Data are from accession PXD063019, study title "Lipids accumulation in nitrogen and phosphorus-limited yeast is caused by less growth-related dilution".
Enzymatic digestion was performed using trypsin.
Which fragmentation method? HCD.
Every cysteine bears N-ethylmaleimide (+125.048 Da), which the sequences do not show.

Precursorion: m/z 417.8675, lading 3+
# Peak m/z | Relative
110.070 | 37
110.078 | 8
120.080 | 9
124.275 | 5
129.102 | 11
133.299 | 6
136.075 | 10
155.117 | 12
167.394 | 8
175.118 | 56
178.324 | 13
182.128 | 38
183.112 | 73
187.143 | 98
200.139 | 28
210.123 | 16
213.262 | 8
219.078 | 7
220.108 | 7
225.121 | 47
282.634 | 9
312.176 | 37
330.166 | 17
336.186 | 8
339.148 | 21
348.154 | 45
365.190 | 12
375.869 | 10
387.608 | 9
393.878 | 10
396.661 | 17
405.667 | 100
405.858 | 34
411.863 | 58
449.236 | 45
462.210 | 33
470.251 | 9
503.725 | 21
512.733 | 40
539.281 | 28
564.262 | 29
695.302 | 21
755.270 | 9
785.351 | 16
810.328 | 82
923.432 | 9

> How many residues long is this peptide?
10 residues.

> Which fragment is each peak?
110.070 immonium H, 175.118 y1, 200.139 a2, 210.123 b2-H2O, 225.121 y3++, 282.634 y4++, 312.176 y2, 330.166 int. TID, 339.148 y5-H2O++, 348.154 y5++, 396.661 y6-H2O++, 405.667 y6++, 411.863 prec-H2O+++, 449.236 y3, 462.210 y7++, 503.725 y8-H2O++, 512.733 y8++, 539.281 b5-H2O, 564.262 y4, 695.302 y5, 785.351 b7-H2O, 810.328 y6

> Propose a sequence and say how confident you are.
QVTIDMDHHR (99%)

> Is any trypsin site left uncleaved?
No, none.

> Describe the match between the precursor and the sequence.
Error -1.5 ppm vs. calculated m/z 417.8681.